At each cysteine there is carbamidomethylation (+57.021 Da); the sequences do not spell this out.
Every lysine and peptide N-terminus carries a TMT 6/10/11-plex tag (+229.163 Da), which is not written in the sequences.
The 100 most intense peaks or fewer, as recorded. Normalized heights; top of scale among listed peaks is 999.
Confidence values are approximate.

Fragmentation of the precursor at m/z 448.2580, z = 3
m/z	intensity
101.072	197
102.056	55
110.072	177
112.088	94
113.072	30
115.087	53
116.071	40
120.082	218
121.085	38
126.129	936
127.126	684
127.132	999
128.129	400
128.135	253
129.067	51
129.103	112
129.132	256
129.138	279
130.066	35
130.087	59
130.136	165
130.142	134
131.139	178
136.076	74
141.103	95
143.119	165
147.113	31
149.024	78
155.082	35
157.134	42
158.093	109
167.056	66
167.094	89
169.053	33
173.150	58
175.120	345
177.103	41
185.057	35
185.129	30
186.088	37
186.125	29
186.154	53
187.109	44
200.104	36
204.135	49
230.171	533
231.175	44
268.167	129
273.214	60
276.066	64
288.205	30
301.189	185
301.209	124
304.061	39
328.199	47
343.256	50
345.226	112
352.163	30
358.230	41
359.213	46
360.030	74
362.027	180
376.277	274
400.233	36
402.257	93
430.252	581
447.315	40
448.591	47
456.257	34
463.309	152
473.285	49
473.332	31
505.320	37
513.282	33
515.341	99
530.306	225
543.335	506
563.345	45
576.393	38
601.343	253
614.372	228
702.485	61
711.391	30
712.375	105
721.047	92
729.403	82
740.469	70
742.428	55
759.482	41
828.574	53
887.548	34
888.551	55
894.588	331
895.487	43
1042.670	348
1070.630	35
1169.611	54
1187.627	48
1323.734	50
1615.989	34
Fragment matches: y1 = 175.120, y2 = 288.205, y3 = 345.226, y4 = 473.285, y5 = 530.306, y6 = 601.343, y7 = 729.403, b1 = 301.209, b2 = 430.252, b3 = 543.335, b4 = 614.372, b5 = 742.428, y1-NH3 = 158.093, y3-NH3 = 328.199, y4-NH3 = 456.257, y5-NH3 = 513.282, y7-NH3 = 712.375, a1 = 273.214, a2 = 402.257, a3 = 515.341, Imm-Q = 101.072, Imm-E = 102.056, Imm-R-NH3 = 112.088, whole tag = 230.171, tag reporter = 126.129, tag reporter = 127.126, tag reporter = 127.132, tag reporter = 128.129, tag reporter = 128.135, tag reporter = 129.132, tag reporter = 129.138, tag reporter = 130.136, tag reporter = 130.142, tag reporter = 131.139, whole tag isotope = 231.175
Ranking: {"AEIAQAGQGIR": "confident"}
Mods: only the fixed ones | Formula: C54[13C]4H100N17[15N]O18 | Calculated mass: 1341.7568 Da | Precursor mass error: -3.4 ppm | Explained intensity: 63% | Protein match: D-beta-hydroxybutyrate dehydrogenase (hbdH1, Q9X6U2) | Position in protein: 44-54 | Organism: Cupriavidus necator | Observed mass: 1341.752 Da

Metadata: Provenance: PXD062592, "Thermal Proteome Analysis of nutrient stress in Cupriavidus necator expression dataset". The sample was obtained from Cupriavidus necator H16. Sample details: strain: H16; material: cells. Protease for the digest: trypsin. Data acquired on Q Exactive. Fragment peaks have been charge-reduced to 1+ wherever their charge could be determined.